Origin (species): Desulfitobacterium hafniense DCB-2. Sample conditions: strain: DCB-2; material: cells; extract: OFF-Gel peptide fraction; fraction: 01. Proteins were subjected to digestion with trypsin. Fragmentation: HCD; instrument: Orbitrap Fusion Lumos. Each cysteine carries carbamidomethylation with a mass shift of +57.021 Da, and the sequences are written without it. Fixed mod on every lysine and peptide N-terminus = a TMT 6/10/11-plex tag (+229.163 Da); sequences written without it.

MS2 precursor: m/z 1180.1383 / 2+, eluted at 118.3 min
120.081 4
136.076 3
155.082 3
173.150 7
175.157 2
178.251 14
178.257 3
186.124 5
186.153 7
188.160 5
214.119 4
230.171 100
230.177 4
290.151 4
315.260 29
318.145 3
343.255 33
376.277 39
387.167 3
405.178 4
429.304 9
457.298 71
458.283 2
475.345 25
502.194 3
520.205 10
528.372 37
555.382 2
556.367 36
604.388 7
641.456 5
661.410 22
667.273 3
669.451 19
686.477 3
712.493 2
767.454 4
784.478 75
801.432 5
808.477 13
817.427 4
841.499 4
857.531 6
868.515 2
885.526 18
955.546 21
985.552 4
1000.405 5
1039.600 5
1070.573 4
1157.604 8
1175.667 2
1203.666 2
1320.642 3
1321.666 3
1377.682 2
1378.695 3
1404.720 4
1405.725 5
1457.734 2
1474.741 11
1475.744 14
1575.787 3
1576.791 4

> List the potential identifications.
INVLDTPGYSDFFGEVK
Probability correct: 99%

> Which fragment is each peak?
120.081 -> imm F; 136.076 -> imm Y; 155.082 -> int(PG); 186.124 -> int(NV-28); 214.119 -> int(NV); 230.171 -> whole tag; 315.260 -> a(1); 318.145 -> int(PGY); 343.255 -> b(1); 376.277 -> y(1); 405.178 -> int(PGYS); 429.304 -> a(2); 457.298 -> b(2); 475.345 -> y(2); 520.205 -> int(PGYSD); 528.372 -> a(3); 556.367 -> b(3); 604.388 -> y(3); 641.456 -> a(4); 661.410 -> y(4); 667.273 -> int(PGYSDF); 669.451 -> b(4); 767.454 -> b(5)-17; 784.478 -> b(5); 808.477 -> y(5); 857.531 -> a(6); 885.526 -> b(6); 955.546 -> y(6); 1039.600 -> b(8); 1070.573 -> y(7); 1157.604 -> y(8); 1377.682 -> y(10); 1378.695 -> y(10) 13C; 1404.720 -> b(11); 1405.725 -> b(11) 13C; 1474.741 -> y(11); 1475.744 -> y(11) 13C; 1575.787 -> y(12); 1576.791 -> y(12) 13C

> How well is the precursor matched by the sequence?
Taking 1180.1329 as the calculated m/z, the error equals +4.5 ppm.

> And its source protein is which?
Elongation factor G (Dhaf_2972, B8FYS2), residues 76 to 92.